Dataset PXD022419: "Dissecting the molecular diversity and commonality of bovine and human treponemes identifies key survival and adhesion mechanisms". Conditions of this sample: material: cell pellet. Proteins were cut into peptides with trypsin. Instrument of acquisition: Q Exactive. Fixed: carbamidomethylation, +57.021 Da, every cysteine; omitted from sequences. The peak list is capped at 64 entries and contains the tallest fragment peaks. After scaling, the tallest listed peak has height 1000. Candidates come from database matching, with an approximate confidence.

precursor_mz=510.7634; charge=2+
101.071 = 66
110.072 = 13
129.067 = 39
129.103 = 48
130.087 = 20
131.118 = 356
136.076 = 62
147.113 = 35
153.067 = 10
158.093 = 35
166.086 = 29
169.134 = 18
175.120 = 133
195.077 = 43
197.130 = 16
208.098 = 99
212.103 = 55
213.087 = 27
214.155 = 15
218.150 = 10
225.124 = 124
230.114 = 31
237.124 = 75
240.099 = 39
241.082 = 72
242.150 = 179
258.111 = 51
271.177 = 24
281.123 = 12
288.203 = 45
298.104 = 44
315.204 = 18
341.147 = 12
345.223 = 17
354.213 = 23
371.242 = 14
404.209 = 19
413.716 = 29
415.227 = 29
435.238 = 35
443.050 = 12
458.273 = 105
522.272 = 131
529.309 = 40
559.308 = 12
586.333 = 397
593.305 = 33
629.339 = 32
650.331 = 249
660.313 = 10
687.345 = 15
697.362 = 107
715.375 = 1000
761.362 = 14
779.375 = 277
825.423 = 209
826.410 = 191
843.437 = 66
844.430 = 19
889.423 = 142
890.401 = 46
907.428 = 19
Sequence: IQEGASM(ox)IR
Certainty: very strong, 99%
Competing matches: none
PTMs: oxidation on M7; Formula: C41H73N13O15S; Calculated monoisotopic mass: 1019.5070 Da; Explained intensity: 64%; Bond coverage: 8 of 8; Precursor neutral mass: 1019.512 Da; Stretches of unproven order: none
Peak assignments: 101.071 [immonium Q] | 158.093 [y1-NH3] | 175.120 [y1] | 214.155 [a2] | 225.124 [b2-NH3] | 240.099 [internal EGA-H2O] | 242.150 [b2] | 258.111 [internal EGA] | 271.177 [y2-NH3] | 288.203 [y2] | 371.242 [y3-CH4SO] | 435.238 [y3] | 458.273 [y4-CH4SO] | 522.272 [y4] | 529.309 [y5-CH4SO] | 586.333 [y6-CH4SO] | 593.305 [y5] | 650.331 [y6] | 715.375 [y7-CH4SO] | 761.362 [y7-H2O] | 779.375 [y7] | 843.437 [y8-CH4SO] | 889.423 [y8-H2O] | 890.401 [y8-NH3] | 907.428 [y8]